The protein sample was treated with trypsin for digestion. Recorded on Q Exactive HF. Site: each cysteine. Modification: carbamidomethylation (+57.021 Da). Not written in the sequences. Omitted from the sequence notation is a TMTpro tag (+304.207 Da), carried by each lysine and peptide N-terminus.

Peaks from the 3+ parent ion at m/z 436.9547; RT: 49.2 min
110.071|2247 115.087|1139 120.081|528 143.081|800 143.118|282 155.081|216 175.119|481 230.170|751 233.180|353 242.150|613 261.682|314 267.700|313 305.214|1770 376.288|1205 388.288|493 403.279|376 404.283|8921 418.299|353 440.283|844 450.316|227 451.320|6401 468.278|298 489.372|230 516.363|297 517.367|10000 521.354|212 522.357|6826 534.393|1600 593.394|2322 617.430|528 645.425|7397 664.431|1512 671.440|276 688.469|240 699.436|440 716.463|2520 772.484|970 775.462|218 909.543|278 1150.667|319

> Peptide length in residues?
7 residues in total.

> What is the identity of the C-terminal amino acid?
The residue is lysine (K).

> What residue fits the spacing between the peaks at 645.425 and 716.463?
The interval measures 71.038 and matches alanine (A), residue mass 71.037.

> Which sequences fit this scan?
VLQAAAK [99%]

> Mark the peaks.
115.087 int. AA-28, 143.081 int. AA, 242.150 int. LQ, 261.682 y2^2, 305.214 tag ion, 376.288 a1, 404.283 b1, 451.320 y1, 489.372 a2, 517.367 b2, 522.357 y2, 593.394 y3, 617.430 a3, 645.425 b3, 664.431 y4, 688.469 a4, 699.436 b4-17, 716.463 b4, 775.462 y5-17

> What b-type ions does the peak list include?
b1, b2, b3 and b4.

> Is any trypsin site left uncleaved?
The peptide contains none.